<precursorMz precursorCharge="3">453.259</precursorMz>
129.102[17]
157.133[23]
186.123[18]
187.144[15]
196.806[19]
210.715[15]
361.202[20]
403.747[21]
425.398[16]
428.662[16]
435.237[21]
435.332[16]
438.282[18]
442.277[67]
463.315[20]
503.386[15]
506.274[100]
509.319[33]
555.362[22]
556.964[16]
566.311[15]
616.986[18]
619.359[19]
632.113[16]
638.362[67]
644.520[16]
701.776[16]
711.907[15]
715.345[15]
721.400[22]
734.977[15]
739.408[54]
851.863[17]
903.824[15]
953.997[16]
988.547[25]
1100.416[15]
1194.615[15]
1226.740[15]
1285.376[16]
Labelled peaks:
361.202 → b7-H2O++
435.237 → y3
438.282 → b4
442.277 → y4-CH4SO
506.274 → y4
509.319 → b5
555.362 → y5-CH4SO
619.359 → y5
638.362 → b6
721.400 → b7-H2O
739.408 → b7
Interpretation: ARPLAETLAM(+15.99)LR [99%]
Chemical formula: C58H104N18O17S
Theoretical neutral mass: 1356.7548 Da
Neutral mass: 1356.755 Da

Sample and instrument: The specimen is from Chlamydomonas reinhardtii. Conditions of this sample: material: soluble secretome of mating gametes; extract: SDS-PAGE gel slice, tryptic digest. Proteins were digested with trypsin. Analysis was carried out on Orbitrap Fusion.